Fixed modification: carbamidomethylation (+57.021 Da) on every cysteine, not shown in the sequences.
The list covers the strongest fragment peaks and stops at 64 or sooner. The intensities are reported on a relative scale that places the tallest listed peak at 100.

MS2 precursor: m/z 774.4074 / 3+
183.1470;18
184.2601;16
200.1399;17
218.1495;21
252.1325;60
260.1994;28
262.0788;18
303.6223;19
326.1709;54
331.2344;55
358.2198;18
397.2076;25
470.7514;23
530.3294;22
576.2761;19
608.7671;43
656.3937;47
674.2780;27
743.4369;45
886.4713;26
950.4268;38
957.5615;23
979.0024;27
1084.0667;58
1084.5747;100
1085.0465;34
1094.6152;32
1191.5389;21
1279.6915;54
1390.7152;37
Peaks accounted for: 218.1495 [y2 +AK]; 331.2344 [y3 +L]; 656.3937 [y6 +PLD]; 743.4369 [y7 +S]; 957.5615 [y9 +TI]; 1094.6152 [y10 +H]; 1279.6915 [y12 +GQ]; 979.0024 [y18++]; 1084.0667 [y20++ +PL]; 252.1325 [b3 +GPP]; 200.1399 [y2-H2O]; 1390.7152 [y13-NH3]; 326.1709 [PLD internal]; 397.2076 [PLDA internal]; 1084.5747 [y20++ isotope]
Plausible peptides:
1. GPPLDAYSIQGQHTISPLDLAK, very likely, 90%
PTMs: none
Chemical formula: C104H165N27O33
Error: -2.6 ppm

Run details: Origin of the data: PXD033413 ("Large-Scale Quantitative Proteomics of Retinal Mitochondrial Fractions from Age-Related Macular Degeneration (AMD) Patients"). Material from Homo sapiens was analysed. Experimental condition: material: retinal pigment epithelium, organelle-enriched fraction; clinical group: early AMD (Minnesota Grading System stage 2). The proteins were cleaved with trypsin. Spectra from Orbitrap Fusion Lumos.